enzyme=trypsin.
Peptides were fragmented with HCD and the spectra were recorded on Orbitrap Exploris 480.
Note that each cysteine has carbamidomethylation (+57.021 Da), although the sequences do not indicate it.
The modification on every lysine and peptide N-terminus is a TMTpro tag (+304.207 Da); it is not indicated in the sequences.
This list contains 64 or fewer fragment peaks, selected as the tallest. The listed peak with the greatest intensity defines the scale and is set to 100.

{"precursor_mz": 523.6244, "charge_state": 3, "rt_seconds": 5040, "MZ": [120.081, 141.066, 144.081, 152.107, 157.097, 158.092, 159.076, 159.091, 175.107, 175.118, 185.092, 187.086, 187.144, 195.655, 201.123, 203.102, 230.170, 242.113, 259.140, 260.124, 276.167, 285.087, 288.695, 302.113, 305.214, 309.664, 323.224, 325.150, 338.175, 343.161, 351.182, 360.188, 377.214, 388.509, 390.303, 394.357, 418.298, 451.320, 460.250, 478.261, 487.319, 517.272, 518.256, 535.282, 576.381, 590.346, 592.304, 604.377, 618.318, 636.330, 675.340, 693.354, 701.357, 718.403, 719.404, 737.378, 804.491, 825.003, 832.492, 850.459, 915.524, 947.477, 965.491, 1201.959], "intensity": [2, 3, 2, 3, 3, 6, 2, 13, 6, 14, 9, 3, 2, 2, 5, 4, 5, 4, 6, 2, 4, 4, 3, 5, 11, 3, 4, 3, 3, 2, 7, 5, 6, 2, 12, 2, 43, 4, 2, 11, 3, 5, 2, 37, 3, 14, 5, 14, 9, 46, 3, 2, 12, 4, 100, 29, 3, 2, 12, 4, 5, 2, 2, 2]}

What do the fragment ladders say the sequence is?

For the precursor at m/z 523.6244 in charge state 3+, the neutral mass is 1567.851 Da.

y ladder, starting at 19.018 for water plus a proton, read from the C-terminus:
y1 175.118: +156.100 = R
y2 276.167: +101.049 = T
y3 377.214: +101.047 = T
y4 478.261: +101.047 = T
y5 535.282: +57.021 = G
y6 636.330: +101.048 = T
y7 737.378: +101.048 = T
y8 850.459: +113.081 = L/I
y9 965.491: +115.032 = D
Last y -> MH+ (whole peptide): 603.37 = a gap, perhaps L/I + W, after taking off the terminal +304.21

Reading from the N-terminal end, the b series starts at a proton (1.007):
b1 418.298: +417.291 = L/I with the terminal +304.21
b2 604.377: +186.079 = W
b3 719.404: +115.027 = D
b4 832.492: +113.088 = L/I

Record: peptide LWDLTTGTTTR, matched; mass 1567.853 Da, calculated. Telling L from I takes more than these masses.

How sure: 0.99
Identified fragments: internal-TG-H2O 141.066 | y1-NH3 158.092 | internal-TG 159.076 | W immonium 159.091 | internal-TT-CO 175.107 | y1 175.118 | internal-TT-H2O 185.092 | internal-TT 203.102 | internal-TTG-H2O 242.113 | y2-NH3 259.140 | internal-TTG 260.124 | y2 276.167 | internal-WD 302.113 | whole tag 305.214 | y6-H2O++ 309.664 | y3-NH3 360.188 | y3 377.214 | a1 390.303 | b1 418.298 | y4-H2O 460.250 | y4 478.261 | y5-H2O 517.272 | y5-NH3 518.256 | y5 535.282 | a2 576.381 | b2 604.377 | y6-H2O 618.318 | y6 636.330 | b3 719.404 | y7 737.378 | a4 804.491 | b4 832.492 | y8 850.459 | b5-H2O 915.524 | y9-H2O 947.477 | y9 965.491